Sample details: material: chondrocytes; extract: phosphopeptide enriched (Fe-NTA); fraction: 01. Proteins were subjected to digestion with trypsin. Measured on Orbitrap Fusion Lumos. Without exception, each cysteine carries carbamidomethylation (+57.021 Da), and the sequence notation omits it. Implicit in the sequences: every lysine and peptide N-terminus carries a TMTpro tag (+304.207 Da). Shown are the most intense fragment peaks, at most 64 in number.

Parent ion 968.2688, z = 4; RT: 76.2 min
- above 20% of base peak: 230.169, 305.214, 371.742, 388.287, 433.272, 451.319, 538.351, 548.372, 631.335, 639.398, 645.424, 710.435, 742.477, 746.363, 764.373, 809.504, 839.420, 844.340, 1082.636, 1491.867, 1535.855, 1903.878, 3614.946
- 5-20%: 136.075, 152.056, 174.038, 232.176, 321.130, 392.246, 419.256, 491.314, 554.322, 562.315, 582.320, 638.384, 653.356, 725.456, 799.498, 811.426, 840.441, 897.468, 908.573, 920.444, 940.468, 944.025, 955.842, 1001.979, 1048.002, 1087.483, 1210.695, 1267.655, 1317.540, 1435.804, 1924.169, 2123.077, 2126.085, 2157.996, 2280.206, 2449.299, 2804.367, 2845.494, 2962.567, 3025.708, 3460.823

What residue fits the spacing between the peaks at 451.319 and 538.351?
Gap of 87.032 observed, consistent with residue mass 87.032 for serine (S).

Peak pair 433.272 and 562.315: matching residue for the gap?
The step is 129.043; glutamate (E) has residue mass 129.043 and matches it.

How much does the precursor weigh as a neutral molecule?
It is 3869.046 Da, since (m/z − 1.00728) × 4 gives that value.

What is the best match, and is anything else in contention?
QES(ph)DPEDDDVKKPALQSSVVATSK
Reliability: very high
Alternative assignments: n/a

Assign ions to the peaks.
| m/z | ion |
|---|---|
| 305.21 | cleaved tag |
| 433.27 | b1 |
| 451.32 | y1 |
| 538.35 | y2 |
| 562.32 | b2 |
| 631.34 | b3-H3PO4 |
| 639.40 | y3 |
| 710.44 | y4 |
| 746.36 | b4-H3PO4 |
| 809.50 | y5 |
| 844.34 | b4 |
| 908.57 | y6 |
| 1082.64 | y8 |
| 1087.48 | b7-H3PO4 |
| 1210.70 | y9 |
| 1317.54 | b9-H3PO4 |
| 1491.87 | y12 |
| 1924.17 | y13 |
| 2449.30 | b14-H3PO4 |

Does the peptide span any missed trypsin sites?
1 found, after K11.